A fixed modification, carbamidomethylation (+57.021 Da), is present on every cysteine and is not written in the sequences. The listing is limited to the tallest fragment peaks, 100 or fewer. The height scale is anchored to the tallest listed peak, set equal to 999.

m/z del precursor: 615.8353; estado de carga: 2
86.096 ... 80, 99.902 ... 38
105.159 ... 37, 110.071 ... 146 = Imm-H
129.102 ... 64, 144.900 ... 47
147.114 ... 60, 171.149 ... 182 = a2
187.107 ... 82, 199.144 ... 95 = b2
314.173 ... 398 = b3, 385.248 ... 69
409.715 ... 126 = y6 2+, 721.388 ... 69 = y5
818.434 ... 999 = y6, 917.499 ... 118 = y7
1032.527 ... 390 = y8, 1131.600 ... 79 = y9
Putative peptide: VVDVPFVHYR (0.99)
Modified residues: none
Elemental formula: C59H87N15O14
Bond coverage: 5 of 9
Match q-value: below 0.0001
Protein: Alveolin domain containing intermediate filament IMC12 (IMC12, A0A125YQN0)
Position in protein: 37-46
Taxon: Toxoplasma gondii
Neutral mass: 1229.656 Da

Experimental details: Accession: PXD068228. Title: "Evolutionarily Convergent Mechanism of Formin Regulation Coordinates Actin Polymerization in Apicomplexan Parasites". Material from Toxoplasma gondii ME49 was analysed. Conditions of this sample: strain: ME49; extract: in-gel tryptic digest. Protease for the digest: trypsin. Recorded on Orbitrap Eclipse.